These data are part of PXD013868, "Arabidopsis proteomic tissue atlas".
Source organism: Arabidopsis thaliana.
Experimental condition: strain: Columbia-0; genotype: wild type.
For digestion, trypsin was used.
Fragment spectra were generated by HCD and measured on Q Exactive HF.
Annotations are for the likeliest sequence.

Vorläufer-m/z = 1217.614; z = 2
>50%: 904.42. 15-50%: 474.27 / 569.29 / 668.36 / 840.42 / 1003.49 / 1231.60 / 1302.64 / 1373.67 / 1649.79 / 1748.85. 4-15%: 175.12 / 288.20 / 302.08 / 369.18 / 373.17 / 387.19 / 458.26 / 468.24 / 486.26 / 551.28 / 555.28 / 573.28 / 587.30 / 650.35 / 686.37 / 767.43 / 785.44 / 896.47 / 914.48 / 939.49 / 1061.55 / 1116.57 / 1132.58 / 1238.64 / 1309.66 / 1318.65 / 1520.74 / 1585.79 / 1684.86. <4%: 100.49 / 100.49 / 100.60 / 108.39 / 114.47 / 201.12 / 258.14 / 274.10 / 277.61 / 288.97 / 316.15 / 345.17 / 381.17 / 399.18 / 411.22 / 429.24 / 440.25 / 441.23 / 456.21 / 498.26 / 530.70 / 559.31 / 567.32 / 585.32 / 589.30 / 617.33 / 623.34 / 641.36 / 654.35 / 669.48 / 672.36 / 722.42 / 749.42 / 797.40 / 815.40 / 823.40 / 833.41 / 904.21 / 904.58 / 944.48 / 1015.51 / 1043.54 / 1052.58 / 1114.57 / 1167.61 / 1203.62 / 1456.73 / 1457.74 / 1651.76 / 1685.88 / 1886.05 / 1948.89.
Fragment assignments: 175.12 = y1 +R, 288.20 = y2 +I, 474.27 = y4 +GE, 589.30 = y5 +D, 904.42 = y8 +PAM(ox), 1003.49 = y9 +V, 1116.57 = y10 +I, 1231.60 = y11 +D, 1302.64 = y12 +A, 1373.67 = y13 +A, 1520.74 = y14 +F, 1649.79 = y15 +E, 1748.85 = y16 +V, 258.14 = b3 +LGS, 387.19 = b4 +E, 486.26 = b5 +V, 587.30 = b6 +T, 686.37 = b7 +V, 785.44 = b8 +V, 914.48 = b9 +E, 1061.55 = b10 +F, 1132.58 = b11 +A, 1203.62 = b12 +A, 1318.65 = b13 +D, 840.42 = y8-64, 939.49 = y9-64, 1052.58 = y10-64, 1238.64 = y12-64, 1585.79 = y15-64, 1684.86 = y16-64, 1015.51 = y19-18^2, 369.18 = b4-18, 468.24 = b5-18, 569.29 = b6-18, 668.36 = b7-18, 767.43 = b8-18, 896.47 = b9-18, 1043.54 = b10-18, 1114.57 = b11-18, 458.26 = a5, 559.31 = a6, 201.12 = int VT, 274.10 = int GSE, 316.15 = int SEV, 373.17 = int GSEV, 429.24 = int EVTV
Plausible peptides:
1) LGSEVTVVEFAADIVPAM(ox)DGEIR 99%
Modifications: oxidation on M18 | Formula: C106H172N26O37S | Monoisotopic mass: 2433.2097 Da | Explained intensity: 82% | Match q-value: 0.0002 | Neutral mass: 2433.213 Da | Order not shown by the fragments: L1-S3, P16-M18, G20-E21